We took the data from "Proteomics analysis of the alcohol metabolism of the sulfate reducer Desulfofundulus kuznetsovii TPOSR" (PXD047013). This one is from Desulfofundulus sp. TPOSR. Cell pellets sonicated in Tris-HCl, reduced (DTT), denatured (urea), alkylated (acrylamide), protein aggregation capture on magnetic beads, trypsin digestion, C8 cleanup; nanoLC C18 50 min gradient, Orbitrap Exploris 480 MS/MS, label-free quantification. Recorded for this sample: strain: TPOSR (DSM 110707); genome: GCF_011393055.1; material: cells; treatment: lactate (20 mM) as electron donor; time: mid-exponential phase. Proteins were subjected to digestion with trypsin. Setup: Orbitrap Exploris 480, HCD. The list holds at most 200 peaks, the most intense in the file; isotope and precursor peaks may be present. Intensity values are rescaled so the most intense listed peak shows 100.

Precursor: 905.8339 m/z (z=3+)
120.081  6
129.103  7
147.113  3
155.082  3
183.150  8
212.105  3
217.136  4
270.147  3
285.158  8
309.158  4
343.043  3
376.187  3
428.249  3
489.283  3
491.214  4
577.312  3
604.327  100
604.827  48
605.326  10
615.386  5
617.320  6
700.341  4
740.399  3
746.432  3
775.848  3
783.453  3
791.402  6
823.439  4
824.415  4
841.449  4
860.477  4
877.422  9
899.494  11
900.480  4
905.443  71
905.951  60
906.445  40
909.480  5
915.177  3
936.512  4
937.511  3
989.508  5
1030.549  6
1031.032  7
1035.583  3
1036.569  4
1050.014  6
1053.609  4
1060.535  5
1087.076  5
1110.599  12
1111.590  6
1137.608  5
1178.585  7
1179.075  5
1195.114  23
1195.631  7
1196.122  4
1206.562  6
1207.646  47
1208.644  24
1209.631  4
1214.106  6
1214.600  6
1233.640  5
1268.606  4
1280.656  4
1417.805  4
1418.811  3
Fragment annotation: 604.327 y12++, 604.827 y12++ 13C, 1207.646 y12, 1208.644 y12 13C, 1110.599 y11, 899.494 y9, 605.326 y12++ 13C2, 285.158 b3, 1137.608 b11-NH3, 841.449 b8, 936.512 b9-H2O, 824.415 b8-NH3, 1053.609 b10, 309.158 int(PPN), 1036.569 b10-NH3, 1417.805 y14, 823.439 b8-H2O, 1418.811 y14 13C, 937.511 b9-H2O 13C, 1035.583 b10-H2O, 155.082 int(GP), 489.283 y5, 740.399 b7, 212.105 int(PN), 376.187 y4
Candidates:
#1 NGLVENLTLVTSGPIPPNPAELLGSGR (confidence 0.90)
Modifications: none
Elemental formula: C119H199N33O39
Calculated mass: 2714.4603 Da
Mass error: +7.2 ppm
Explained intensity: 45%
Bond coverage: 10 of 26
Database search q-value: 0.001
Another precursor seems to contribute: KFGSPMITNDGVTIAREIELTDPFENMGAQLVK (4+), giving 147.113 y1, 615.386 y6, 746.432 y7, 860.477 y8, 1233.640 y11